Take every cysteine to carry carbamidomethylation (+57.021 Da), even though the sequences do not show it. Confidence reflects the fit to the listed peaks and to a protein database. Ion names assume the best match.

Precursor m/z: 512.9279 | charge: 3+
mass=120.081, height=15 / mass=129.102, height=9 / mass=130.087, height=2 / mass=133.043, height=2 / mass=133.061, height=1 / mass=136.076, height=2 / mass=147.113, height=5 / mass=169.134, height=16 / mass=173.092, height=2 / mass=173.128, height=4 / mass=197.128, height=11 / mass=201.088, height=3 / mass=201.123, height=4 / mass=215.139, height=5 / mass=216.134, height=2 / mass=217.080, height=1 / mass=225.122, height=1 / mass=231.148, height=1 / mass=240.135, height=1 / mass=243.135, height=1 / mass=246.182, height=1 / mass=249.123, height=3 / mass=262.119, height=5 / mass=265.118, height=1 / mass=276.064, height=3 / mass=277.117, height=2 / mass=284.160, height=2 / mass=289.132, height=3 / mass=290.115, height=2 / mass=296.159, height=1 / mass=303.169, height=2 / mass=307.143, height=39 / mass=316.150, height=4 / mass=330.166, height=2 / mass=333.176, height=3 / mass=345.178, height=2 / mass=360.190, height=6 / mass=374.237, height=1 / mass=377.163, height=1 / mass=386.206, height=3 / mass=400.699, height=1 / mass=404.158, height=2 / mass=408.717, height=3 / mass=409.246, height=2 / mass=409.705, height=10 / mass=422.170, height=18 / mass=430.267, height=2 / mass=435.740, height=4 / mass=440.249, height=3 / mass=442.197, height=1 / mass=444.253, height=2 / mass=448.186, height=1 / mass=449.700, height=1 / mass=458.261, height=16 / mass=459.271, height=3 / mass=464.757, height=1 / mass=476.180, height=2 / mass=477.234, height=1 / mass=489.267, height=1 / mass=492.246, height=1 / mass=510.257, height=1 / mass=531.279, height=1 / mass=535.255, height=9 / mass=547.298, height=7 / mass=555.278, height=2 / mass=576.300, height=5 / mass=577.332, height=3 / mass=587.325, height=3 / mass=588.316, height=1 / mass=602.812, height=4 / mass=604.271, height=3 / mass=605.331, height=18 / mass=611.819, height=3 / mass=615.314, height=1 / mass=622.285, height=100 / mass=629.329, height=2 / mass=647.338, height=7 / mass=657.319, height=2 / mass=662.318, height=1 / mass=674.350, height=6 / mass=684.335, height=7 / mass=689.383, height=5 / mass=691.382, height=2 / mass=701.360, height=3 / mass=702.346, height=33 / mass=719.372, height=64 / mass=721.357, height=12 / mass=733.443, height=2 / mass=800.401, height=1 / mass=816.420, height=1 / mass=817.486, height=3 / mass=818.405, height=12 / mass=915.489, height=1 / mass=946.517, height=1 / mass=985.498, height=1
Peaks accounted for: 147.113 (y1 +K); 307.143 (y2 +C); 422.170 (y3 +D); 535.255 (y4 +L); 622.285 (y5 +S); 721.357 (y6 +V); 818.405 (y7 +P); 409.705 (y7(2+)); 216.134 (b2 +KS); 345.178 (b3 +E); 173.092 (b3(2+)); 458.261 (b4 +L); 605.331 (b5 +F); 303.169 (b5(2+)); 719.372 (b6 +N); 360.190 (b6(2+)); 816.420 (b7 +P); 408.717 (b7(2+)); 915.489 (b8 +V); 129.102 (y1-18); 130.087 (y1-17); 289.132 (y2-18); 290.115 (y2-17); 404.158 (y3-18); 604.271 (y5-18); 800.401 (y7-18); 400.699 (y7-18(2+)); 440.249 (b4-18); 587.325 (b5-18); 701.360 (b6-18); 702.346 (b6-17); 985.498 (b9-17); 430.267 (a4); 577.332 (a5); 691.382 (a6); 169.134 (int PV-28); 173.128 (int SL-28); 197.128 (int PV); 201.123 (int SL); 217.080 (int SE); 262.119 (int FN); 276.064 (int DC); 284.160 (int PVS); 316.150 (int SLD); 330.166 (int SEL); 476.180 (int SLDC); 477.234 (int SELF); 120.081 (immonium F); 133.043 (immonium C(cam))
Suggested sequence: KSELFNPVSLDCK
Assignment confidence: 99%
Theoretical neutral mass: 1535.7654 Da | Matched intensity: 80% | Observed mass: 1535.762 Da | Residues whose order the peaks leave open: K1-S2
Likely interfering peptide: ELAEFEKLSDQVK (3+, m/z 512.60): 243.135 (b2); 246.182 (y2); 489.267 (y4); 576.300 (y5); 689.383 (y6); 946.517 (y8)

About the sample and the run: Sample details: run type: standard. Fragmented using HCD. Material: synthetic peptides.